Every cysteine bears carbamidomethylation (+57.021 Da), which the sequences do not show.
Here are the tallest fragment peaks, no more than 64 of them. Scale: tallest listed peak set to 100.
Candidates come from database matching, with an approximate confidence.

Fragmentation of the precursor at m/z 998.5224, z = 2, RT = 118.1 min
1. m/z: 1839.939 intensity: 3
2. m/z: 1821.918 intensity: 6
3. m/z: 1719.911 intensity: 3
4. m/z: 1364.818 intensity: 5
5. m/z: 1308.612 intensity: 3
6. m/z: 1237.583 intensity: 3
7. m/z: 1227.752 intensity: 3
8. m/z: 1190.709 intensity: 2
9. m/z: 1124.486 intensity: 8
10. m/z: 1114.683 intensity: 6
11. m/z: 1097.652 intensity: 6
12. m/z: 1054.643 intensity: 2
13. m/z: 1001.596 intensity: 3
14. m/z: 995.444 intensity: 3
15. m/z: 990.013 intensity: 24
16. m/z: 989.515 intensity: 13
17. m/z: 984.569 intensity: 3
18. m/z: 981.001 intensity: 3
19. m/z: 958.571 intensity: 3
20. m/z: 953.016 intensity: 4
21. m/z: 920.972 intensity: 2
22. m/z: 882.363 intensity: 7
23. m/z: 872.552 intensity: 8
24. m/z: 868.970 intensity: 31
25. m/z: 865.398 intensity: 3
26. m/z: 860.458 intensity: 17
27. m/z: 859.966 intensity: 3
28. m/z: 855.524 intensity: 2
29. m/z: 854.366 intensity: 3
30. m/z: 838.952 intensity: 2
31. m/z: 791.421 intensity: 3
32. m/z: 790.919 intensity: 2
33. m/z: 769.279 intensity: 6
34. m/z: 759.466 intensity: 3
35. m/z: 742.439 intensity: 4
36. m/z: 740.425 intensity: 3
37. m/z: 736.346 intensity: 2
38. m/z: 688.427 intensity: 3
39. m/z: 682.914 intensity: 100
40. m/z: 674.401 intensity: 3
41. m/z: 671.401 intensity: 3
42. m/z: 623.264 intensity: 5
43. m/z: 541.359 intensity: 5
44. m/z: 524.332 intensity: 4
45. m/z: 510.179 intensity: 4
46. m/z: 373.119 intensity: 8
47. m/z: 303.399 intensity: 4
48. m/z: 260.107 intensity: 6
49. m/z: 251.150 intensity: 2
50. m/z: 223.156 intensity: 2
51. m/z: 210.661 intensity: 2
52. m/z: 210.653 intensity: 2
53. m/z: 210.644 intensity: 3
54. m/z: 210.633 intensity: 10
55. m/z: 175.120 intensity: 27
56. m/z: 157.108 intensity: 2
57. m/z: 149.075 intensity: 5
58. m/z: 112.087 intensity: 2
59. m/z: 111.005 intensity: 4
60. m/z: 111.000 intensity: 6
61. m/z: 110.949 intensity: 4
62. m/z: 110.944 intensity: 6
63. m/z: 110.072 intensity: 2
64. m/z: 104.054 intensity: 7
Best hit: MQPCDHIIEIAFPLRR (confidence 0.99)
PTMs: only the fixed ones
Elemental formula: C88H142N26O23S2
Share of listed intensity explained: 82%
Protein match: Glutamate dehydrogenase, mitochondrial (Gdh, P54385)
Protein positions: 100-115
Protein's organism: Drosophila melanogaster
Neutral mass: 1995.030 Da
Peptide ends: one end was not made by the enzyme
Stretches of unproven order: M1-Q2, P3-C4, P13-R15
Ion assignments: immonium M at 104.054, immonium H at 110.072, immonium R-NH3 at 112.087, y1-H2O at 157.108, y1 at 175.120, internal HI-CO at 223.156, internal HI at 251.150, b2 at 260.107, internal PCD at 373.119, internal PCDH at 510.179, y4-NH3 at 524.332, y4 at 541.359, internal PCDHI at 623.264, y5-NH3 at 671.401, y11-NH3++ at 674.401, y11++ at 682.914, y5 at 688.427, internal PCDHII at 736.346, y12++ at 740.425, y6-NH3 at 742.439, y6 at 759.466, b6 at 769.279, a7 at 854.366, y7-NH3 at 855.524, y14-H2O++ at 859.966, y14-NH3++ at 860.458, y14++ at 868.970, y7 at 872.552, b7 at 882.363, y8-NH3 at 984.569, parent-H2O++ at 989.515, parent-NH3++ at 990.013, b8 at 995.444, y8 at 1001.596, y9-NH3 at 1097.652, y9 at 1114.683, b9 at 1124.486, y10 at 1227.752, b10 at 1237.583, b11 at 1308.612, y11 at 1364.818, y14-NH3 at 1719.911, b15 at 1821.918

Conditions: The analysed material came from Drosophila melanogaster. The sample was digested using trypsin. The peptide ions were fragmented by HCD.